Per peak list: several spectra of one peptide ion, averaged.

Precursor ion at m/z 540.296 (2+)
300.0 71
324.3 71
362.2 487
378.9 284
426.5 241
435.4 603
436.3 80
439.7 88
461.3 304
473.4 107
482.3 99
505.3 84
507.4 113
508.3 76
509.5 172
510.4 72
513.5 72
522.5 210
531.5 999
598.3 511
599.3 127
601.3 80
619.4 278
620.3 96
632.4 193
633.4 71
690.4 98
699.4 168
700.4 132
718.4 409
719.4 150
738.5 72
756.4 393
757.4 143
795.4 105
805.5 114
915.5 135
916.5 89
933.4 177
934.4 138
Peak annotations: y3 (362.2); y4 (461.3); y5 (598.3); y5^2 (300.0); y6 (699.4); y7 (756.4); y7^2 (378.9); y8^2 (435.4); b3 (324.3); b5 (482.3); b6 (619.4); b7 (718.4); b8 (805.5); b9 (933.4); y7-H2O (738.5); b6-H2O (601.3); b9-H2O (915.5); a7 (690.4); p-H2O^2 (531.5); y5 M+1 (599.3); b6 M+1 (620.3); b7 M+1 (719.4); y7 M+1 (757.4)
Putative IDs:
1) Q(-17.03)VLGTHVSQK - almost certain
PTMs: cyclisation to pyroglutamate on Q1 | Chemical formula: C47H78N14O15 | Monoisotopic mass: 1078.5771 Da | Matched intensity: 74% | Source protein: Alanine--tRNA ligase (alaS, P00957) | Protein positions: 576-585 | Protein's organism: Escherichia coli

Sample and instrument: Organism of origin: Escherichia coli. The method of fragmentation was CID. Fragments were measured at unit resolution, so match them within 0.5 m/z.